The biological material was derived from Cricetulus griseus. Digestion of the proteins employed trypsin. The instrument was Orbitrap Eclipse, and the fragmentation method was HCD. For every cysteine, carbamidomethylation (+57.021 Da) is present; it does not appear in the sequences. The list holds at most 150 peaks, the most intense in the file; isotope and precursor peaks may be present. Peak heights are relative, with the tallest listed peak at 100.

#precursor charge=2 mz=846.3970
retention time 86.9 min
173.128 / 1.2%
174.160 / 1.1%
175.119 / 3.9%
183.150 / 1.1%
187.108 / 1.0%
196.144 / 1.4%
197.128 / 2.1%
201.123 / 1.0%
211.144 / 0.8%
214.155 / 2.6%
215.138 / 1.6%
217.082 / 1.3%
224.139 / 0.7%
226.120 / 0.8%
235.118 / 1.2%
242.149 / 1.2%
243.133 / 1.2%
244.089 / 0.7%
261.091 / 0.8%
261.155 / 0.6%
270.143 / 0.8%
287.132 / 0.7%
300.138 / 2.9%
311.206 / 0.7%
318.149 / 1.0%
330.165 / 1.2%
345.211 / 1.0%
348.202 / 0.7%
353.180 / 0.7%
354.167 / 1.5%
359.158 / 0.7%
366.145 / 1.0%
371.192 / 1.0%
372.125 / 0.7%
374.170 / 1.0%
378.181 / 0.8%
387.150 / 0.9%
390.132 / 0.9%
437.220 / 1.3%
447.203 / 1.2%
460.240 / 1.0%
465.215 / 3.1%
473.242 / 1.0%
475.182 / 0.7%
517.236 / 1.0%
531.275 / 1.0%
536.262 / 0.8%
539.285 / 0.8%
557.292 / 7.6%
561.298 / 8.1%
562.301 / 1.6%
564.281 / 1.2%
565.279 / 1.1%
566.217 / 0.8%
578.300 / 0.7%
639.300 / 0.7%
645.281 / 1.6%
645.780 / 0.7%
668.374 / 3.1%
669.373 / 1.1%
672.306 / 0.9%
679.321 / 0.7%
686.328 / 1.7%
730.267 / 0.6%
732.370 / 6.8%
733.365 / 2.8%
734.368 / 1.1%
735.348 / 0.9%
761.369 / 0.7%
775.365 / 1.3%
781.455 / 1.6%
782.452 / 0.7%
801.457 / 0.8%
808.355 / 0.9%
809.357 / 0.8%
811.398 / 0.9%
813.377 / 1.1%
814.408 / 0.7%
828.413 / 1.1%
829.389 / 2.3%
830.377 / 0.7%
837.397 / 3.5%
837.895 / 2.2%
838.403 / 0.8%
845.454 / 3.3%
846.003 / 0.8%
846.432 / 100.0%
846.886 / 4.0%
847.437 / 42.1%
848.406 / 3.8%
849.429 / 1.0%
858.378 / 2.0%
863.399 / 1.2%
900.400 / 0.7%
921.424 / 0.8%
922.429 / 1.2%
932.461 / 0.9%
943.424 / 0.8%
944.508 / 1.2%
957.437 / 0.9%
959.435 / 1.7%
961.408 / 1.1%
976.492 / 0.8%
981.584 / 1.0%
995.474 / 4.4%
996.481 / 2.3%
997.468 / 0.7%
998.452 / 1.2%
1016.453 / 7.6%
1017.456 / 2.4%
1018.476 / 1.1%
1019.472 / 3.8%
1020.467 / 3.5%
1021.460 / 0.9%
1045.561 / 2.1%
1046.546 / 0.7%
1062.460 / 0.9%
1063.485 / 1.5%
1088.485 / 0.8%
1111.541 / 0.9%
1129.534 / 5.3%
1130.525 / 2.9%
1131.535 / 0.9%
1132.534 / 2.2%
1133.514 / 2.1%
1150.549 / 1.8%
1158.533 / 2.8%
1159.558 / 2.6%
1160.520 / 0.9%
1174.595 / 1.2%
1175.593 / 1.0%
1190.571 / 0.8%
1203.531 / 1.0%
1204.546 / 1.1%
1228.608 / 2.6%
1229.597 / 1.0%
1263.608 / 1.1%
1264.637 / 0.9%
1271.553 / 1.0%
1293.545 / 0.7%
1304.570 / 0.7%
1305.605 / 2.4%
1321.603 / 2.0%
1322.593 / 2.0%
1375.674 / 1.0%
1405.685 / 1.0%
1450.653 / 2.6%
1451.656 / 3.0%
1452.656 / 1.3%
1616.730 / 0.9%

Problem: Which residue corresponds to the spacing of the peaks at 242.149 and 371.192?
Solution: The distance between the peaks is 129.043, which fits the residue mass of glutamate (E), 129.043.

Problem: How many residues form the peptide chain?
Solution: A total of 13 residues.

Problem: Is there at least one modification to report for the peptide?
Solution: None to report.

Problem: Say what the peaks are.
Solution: 175.119 is y1 | 761.369 is y6 | 848.406 is y7 | 995.474 is y8 | 1158.533 is y9 | 1321.603 is y10 | 1450.653 is y11 | 242.149 is b2 | 371.192 is b3 | 287.132 is y2-NH3 | 1304.570 is y10-NH3 | 224.139 is b2-H2O | 353.180 is b3-H2O | 354.167 is b3-NH3 | 214.155 is a2 | 837.397 is precursor-H2O++ | 837.895 is precursor-H2O++ isotope | 838.403 is precursor-H2O++ 2nd isotope | 996.481 is y8 isotope | 1451.656 is y11 isotope | 1452.656 is y11 2nd isotope

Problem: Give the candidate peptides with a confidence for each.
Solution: QIEYYFSTENLER (prob. 99%)
Probably co-isolated: IEDSEPHIPLIDDTDAEDDAPTK [z=3] - 243.133 is b2 | 345.211 is y3 | 531.275 is y5 | 921.424 is b8 | 961.408 is y9 | 1018.476 is b9 | 1062.460 is y10